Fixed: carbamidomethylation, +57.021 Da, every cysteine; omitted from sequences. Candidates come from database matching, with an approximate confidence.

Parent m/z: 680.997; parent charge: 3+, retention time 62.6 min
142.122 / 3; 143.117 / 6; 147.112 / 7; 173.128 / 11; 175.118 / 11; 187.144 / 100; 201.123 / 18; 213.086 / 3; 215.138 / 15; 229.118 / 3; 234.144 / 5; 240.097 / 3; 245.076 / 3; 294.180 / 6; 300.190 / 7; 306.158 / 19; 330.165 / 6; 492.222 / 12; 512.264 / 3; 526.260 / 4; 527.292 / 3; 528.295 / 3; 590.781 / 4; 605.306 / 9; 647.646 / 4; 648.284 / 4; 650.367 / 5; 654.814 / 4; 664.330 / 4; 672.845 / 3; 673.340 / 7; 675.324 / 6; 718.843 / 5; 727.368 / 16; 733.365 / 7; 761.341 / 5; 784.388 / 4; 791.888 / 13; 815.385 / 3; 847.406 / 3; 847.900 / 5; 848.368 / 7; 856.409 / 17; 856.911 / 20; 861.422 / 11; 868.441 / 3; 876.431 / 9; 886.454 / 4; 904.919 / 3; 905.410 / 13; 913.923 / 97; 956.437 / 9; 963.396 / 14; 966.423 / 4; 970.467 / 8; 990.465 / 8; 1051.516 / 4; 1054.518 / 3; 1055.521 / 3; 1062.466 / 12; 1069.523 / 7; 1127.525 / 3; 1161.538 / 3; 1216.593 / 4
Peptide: TLDEEARVHEQQLGEMR - almost certain, 99%
PTMs: none | Calculated monoisotopic mass: 2039.9695 Da | Explained intensity: 72% | Source protein: Myosin-9 (MYH9, A0A671YF00) | Residues: 1187-1203 | Species: Sparus aurata | Neutral mass: 2039.969 Da | Residues the ladder does not order: A6-R7, G14-E15
Fragment annotation: y1 175.118, a2 187.144, int LD-CO 201.123, b2 215.138, int LD 229.118, int DE 245.076, y2 306.158, b3 330.165, y4 492.222, b9^2 526.260, b10^2 590.781, y5 605.306, b11^2 654.814, precursor-NH3^3 675.324, b12^2 718.843, y12^2 727.368, y6 733.365, y13^2 791.888, b7 815.385, y14-H2O^2 847.406, y14-NH3^2 847.900, y14^2 856.409, y14^2+i 856.911, y7 861.422, y15-H2O^2 904.919, y15-NH3^2 905.410, y15^2 913.923, y16^2 970.467, y8 990.465, b9 1051.516, y9 1127.525

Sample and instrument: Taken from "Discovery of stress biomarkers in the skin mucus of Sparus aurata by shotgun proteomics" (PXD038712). Origin (species): Sparus aurata. Recorded for this sample: material: skin mucus; treatment: hypoxia. The protease here was trypsin. The experiment used Q Exactive as its mass spectrometer.